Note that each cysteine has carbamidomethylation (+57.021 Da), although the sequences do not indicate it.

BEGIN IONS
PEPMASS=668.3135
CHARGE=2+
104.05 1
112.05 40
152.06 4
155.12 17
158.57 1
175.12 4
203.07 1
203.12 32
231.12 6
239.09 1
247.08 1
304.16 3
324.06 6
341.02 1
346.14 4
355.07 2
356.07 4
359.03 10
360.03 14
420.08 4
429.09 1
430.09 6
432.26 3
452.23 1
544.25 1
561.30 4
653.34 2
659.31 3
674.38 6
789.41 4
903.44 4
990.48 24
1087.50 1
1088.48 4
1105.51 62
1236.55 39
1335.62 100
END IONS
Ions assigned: y1 175.12, y2 304.16, y3 432.26, y4 561.30, y5 674.38, y6 789.41, y7 903.44, y7^2 452.23, y8 990.48, y9 1105.51, y10 1236.55, b2 231.12, b3 346.14, y9-18 1087.50, y9-17 1088.48, y9-18^2 544.25, a2 203.12, precursor-18^2 659.31, precursor 1335.62, internal DS 203.07, internal MD 247.08, immonium M 104.05
Proposed peptide: VMDSNDLEKER
Confidence: very strong, 99%
Modified residues: none
Molecular formula: C53H90N16O22S
Mass error: -0.9 ppm
Protein: Large ribosomal subunit assembly factor BipA (bipA, P0A3B3)
Position in protein: 42-52
Organism: Escherichia coli

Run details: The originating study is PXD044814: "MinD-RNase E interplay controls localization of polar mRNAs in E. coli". Organism of origin: Escherichia coli. Sample conditions: strain: chi1488 (minicell-producing); material: minicells (cell poles); extract: anti-GFP pull-down of MS2-GFP-bound RNA, on-bead tryptic digest. The proteins had been digested by trypsin. Analysis was carried out on Q Exactive Plus. Charge deconvolution was applied to those fragments whose charge was readable.